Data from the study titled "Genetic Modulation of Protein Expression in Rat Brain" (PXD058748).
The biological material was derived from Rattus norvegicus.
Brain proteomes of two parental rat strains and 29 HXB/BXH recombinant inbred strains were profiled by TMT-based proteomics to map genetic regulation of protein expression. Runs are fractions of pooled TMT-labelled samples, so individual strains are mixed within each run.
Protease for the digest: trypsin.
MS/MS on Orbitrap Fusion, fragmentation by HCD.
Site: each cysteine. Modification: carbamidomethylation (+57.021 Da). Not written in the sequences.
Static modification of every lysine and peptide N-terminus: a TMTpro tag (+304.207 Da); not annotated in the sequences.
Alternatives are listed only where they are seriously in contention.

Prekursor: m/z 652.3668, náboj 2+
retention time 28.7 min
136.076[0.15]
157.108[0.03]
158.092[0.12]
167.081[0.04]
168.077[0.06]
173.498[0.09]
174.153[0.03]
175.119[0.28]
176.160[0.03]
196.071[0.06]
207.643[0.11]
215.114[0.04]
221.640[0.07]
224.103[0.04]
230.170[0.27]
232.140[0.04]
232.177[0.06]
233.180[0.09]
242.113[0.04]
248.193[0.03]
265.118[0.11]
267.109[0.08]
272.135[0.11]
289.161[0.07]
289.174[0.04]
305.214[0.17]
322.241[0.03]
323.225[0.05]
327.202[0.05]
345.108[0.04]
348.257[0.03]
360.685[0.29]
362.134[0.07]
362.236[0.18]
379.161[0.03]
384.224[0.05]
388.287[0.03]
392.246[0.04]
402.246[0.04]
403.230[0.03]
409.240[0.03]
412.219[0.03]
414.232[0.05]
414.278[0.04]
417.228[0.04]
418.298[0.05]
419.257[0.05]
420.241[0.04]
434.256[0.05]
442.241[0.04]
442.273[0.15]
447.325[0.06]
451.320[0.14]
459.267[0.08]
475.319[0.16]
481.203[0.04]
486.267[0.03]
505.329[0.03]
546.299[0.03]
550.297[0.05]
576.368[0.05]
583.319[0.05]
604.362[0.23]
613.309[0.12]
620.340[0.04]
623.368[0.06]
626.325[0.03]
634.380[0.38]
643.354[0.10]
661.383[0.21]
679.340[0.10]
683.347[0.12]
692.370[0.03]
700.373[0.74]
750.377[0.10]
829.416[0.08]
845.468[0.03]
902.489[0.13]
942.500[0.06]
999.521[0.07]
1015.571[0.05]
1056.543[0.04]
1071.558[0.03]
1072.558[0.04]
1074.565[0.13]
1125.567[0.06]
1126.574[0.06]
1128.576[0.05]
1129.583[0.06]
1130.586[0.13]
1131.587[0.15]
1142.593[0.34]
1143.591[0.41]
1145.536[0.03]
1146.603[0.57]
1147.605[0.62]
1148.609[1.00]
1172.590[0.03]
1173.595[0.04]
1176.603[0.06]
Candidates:
1. GLEGPSGLGGR (99%)
Mods: only the fixed ones | Chemical formula: C49[13C]7H95N15[15N]2O18 | Theoretical neutral mass: 1302.7217 Da | Error: -2.0 ppm | Protein match: Protein turtle homolog B (Igsf9b, D3ZB51) | Residues: 936-946 | Measured neutral mass: 1302.719 Da
Peaks accounted for: 700.373 -> y8; 175.119 -> y1; 604.362 -> b3; 661.383 -> b4; 362.236 -> b1; 305.214 -> tag ion; 475.319 -> b2; 902.489 -> b7; 158.092 -> y1-NH3; 683.347 -> y8-NH3; 272.135 -> y3-NH3; 643.354 -> y7; 829.416 -> y9; 459.267 -> y5; 289.161 -> y3; 942.500 -> y10; 447.325 -> a2; 576.368 -> a3; 1015.571 -> b8; 402.246 -> y4; 232.140 -> y2; 242.113 -> internal GPS; 224.103 -> internal GPS-H2O; 215.114 -> y2-NH3; 442.241 -> y5-NH3; 626.325 -> y7-NH3; 845.468 -> b6; 412.219 -> internal PSGLG; 546.299 -> y6; 157.108 -> y1-H2O